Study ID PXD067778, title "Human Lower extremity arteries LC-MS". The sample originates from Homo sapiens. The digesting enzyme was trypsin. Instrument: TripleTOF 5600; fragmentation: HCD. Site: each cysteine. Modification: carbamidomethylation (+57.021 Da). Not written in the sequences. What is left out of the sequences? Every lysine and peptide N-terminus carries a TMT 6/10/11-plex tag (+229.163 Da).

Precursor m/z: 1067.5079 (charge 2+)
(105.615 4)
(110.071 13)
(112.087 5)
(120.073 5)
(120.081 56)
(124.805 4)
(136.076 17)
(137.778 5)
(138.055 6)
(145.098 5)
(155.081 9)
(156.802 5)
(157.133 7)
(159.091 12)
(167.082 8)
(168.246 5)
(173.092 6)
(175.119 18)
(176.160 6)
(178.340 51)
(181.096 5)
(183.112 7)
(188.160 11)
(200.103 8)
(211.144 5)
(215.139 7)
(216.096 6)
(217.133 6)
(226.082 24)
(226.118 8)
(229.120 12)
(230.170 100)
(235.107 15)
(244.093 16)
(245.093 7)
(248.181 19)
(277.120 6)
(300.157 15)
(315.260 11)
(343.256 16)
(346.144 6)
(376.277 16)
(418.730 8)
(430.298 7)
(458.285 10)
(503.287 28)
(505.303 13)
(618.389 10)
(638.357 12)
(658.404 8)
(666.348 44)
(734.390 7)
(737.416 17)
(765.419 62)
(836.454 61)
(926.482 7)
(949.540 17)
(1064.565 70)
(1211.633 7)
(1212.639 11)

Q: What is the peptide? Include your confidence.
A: LCYVALDFENEMATAAS (confident)

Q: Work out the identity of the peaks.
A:
mz,ion
230.170,tag ion
1064.565,b7
765.419,b4
836.454,b5
120.081,Imm-F
666.348,b3
503.287,b2
226.082,EN-H2O internal
136.076,Imm-Y
949.540,b6
244.093,EN internal
343.256,b1
300.157,ALD internal
229.120,LD internal
638.357,a3
315.260,a1
155.081,AT-H2O internal
1211.633,b8
216.096,EN-CO internal
277.120,FE internal
173.092,AT internal
145.098,AT-CO internal

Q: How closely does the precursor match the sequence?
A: By calculation the m/z is 1067.5053, which means an error of +2.4 ppm.

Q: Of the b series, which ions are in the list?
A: b1, b2, b3, b4, b5, b6, b7 and b8.

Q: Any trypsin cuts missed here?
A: Count: 0.